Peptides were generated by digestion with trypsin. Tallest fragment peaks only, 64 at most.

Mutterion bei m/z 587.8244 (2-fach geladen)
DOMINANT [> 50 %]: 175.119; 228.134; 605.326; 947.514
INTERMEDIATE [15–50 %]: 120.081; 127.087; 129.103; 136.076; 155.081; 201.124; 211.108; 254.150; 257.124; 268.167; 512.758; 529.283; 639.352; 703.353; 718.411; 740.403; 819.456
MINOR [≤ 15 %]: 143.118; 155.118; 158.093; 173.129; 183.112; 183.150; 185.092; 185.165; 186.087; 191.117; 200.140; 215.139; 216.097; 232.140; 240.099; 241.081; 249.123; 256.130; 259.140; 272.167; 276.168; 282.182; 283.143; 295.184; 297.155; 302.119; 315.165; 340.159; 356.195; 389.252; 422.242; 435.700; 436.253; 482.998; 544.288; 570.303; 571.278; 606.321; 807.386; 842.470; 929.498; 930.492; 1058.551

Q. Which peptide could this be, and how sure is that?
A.
1) VQQTLSELTR, 99%

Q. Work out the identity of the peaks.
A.
mz,ion
158.09,y1-NH3
173.13,int LS-CO
175.12,y1
183.11,int LS-H2O
200.14,a2
201.12,int LS
211.11,b2-NH3
215.14,int TL
228.13,b2
257.12,int QQ
259.14,y2-NH3
276.17,y2
356.20,b3
389.25,y3
529.28,y9-H2O++
605.33,y5
639.35,b6-H2O
718.41,y6
819.46,y7
929.50,y8-H2O
930.49,y8-NH3
947.51,y8
1058.55,y9-NH3

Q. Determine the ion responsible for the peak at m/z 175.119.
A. m/z 175.119: y1, the last residue (R), charge 1+.

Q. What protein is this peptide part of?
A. Uncharacterized protein (PTSG_05429, F2UAE8, Salpingoeca rosetta), residues 916 to 925.

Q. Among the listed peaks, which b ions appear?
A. b2 and b3.

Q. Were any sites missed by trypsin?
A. No, none.